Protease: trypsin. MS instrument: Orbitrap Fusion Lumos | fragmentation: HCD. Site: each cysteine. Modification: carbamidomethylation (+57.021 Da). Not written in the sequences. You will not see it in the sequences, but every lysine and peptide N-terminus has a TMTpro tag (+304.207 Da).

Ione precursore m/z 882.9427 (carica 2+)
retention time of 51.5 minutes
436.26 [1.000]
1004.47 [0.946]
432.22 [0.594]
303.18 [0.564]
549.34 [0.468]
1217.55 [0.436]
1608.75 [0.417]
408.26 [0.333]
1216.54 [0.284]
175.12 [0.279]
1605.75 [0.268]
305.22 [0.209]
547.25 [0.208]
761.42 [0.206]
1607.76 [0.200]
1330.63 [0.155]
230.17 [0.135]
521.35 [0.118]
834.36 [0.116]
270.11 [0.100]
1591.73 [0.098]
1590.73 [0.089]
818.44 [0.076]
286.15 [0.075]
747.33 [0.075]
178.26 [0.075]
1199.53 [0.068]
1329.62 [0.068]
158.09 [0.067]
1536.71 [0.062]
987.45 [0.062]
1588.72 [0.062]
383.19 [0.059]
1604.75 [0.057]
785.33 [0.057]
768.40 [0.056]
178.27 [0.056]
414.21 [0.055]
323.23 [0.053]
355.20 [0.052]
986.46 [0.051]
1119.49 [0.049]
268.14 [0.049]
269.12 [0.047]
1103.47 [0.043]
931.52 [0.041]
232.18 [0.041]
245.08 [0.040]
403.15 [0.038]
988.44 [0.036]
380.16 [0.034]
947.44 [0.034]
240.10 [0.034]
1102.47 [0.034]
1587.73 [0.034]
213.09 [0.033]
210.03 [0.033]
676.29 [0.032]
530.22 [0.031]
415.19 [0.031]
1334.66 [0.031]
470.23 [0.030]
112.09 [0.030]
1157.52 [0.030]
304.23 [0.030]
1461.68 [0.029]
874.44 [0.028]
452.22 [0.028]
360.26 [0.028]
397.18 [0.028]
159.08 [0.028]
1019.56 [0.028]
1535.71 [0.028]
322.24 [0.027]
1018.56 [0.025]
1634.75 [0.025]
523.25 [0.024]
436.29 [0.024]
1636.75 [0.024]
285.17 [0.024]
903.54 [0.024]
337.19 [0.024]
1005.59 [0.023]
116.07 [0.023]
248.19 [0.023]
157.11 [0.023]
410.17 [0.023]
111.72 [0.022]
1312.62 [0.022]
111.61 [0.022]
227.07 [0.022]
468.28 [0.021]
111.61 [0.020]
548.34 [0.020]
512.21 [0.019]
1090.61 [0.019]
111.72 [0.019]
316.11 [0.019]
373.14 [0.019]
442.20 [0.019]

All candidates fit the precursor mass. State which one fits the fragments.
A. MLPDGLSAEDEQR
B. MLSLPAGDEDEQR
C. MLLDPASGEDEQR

A

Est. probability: 0.99
Labelled peaks:
112.09,Imm-R-NH3
157.11,y1-H2O
158.09,y1-NH3
159.08,SA internal
175.12,y1
213.09,PD internal
227.07,ED-H2O internal
245.08,ED internal
270.11,PDG internal
285.17,y2-H2O
286.15,y2-NH3
303.18,y2
305.22,cleaved tag
316.11,AED internal
373.14,DEQ internal
383.19,LPDG internal
403.15,SAED internal
408.26,a1
414.21,y3-H2O
415.19,y3-NH3
432.22,y3
436.26,b1
470.23,PDGLS internal
521.35,a2
530.22,y4-NH3
547.25,y4
549.34,b2
676.29,y5
747.33,y6
761.42,b4
818.44,b5
834.36,y7
931.52,b6
947.44,y8
986.46,y9-H2O
1004.47,y9
1018.56,b7
1019.56,b7 isotope
1102.47,y10-NH3
1103.47,y10-NH3 isotope
1119.49,y10
1199.53,y11-NH3
1216.54,y11
1329.62,y12